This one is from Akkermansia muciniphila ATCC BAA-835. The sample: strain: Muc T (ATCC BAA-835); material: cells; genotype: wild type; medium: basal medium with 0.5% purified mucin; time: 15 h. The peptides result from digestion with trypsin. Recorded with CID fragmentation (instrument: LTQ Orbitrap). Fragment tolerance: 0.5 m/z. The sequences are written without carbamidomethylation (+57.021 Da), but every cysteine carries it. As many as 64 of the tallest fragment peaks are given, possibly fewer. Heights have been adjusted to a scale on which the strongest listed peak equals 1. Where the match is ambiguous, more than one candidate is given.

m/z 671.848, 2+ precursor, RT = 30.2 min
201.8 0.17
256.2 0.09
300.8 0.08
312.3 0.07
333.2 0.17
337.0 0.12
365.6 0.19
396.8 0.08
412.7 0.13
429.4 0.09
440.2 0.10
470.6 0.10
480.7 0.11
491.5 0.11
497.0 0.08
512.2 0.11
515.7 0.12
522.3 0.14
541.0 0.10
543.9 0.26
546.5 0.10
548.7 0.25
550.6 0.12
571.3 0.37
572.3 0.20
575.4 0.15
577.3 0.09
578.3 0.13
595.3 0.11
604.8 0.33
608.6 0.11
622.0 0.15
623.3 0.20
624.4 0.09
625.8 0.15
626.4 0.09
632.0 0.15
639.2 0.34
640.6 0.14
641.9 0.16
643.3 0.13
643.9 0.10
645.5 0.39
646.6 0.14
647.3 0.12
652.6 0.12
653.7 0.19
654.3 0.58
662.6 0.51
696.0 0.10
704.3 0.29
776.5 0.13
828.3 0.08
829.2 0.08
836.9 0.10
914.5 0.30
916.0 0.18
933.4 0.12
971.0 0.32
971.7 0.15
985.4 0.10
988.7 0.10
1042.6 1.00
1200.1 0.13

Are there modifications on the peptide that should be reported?
None.

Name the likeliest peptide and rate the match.
1) SNVAGPLGTWNAR [99%]

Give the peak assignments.
m/z 1042.6: y10
m/z 662.6: prec-H2O(2+)
m/z 571.3: y11(2+)
m/z 639.2: b7
m/z 914.5: y8
m/z 704.3: y6
m/z 647.3: y5
m/z 546.5: y4
m/z 429.4: b5